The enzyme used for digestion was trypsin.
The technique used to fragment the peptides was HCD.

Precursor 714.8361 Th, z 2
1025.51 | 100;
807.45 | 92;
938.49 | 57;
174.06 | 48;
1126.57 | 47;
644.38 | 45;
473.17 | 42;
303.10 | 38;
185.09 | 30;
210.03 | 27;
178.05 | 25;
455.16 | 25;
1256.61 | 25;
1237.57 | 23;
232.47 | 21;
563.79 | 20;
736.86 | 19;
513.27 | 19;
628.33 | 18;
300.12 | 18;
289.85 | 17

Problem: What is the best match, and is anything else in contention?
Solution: (ac)-METSMYNNLRK (confidence 99%)

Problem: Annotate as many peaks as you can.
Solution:
b1 174.06
b2 303.10
b4-H2O 473.17
y8++ 513.27
y9++ 563.79
y5 644.38
y6 807.45
y7 938.49
y8 1025.51
y9 1126.57

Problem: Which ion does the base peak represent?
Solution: m/z 1025.51 is labelled y8, which refers to the last 8 residues (SMYNNLRK), charge 1+.

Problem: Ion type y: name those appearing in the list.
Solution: y5, y6, y7, y8 and y9.

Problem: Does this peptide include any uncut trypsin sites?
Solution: 1 found, after R10.